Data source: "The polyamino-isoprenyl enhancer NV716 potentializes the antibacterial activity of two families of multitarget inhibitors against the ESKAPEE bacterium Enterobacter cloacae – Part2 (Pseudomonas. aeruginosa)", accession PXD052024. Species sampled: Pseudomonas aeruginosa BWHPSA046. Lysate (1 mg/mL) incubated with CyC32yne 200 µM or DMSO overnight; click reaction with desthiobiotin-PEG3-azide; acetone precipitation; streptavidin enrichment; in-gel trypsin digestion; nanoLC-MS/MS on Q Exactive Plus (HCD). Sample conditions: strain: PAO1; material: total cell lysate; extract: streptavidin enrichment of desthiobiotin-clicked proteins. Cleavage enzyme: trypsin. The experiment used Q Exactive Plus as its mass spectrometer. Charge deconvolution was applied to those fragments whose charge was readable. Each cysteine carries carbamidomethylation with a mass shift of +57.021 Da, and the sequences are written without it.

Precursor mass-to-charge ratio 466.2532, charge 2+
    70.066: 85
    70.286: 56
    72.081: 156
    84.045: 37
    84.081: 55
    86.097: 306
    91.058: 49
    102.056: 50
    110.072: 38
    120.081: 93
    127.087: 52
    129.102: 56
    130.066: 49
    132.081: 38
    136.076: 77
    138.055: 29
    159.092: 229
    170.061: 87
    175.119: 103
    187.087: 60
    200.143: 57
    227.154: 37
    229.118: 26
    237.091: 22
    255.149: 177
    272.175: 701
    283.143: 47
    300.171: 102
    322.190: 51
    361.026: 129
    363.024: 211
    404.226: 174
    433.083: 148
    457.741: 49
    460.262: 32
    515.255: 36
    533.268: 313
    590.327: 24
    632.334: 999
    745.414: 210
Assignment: WIVEAASR (very strong, 99%)
Mods: none
Calculated monoisotopic mass: 930.4923 Da
Precursor mass error: -0.5 ppm
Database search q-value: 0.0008
Observed mass: 930.492 Da
Interpreted peaks:
72.081,Imm-V
84.045,Imm-E-H2O
86.097,Imm-L/I
102.056,Imm-E
159.092,Imm-W
175.119,y1
229.118,internal VE
272.175,a2
300.171,b2
404.226,y4
457.741,precursor-NH3^2
515.255,y5-H2O
533.268,y5
632.334,y6
745.414,y7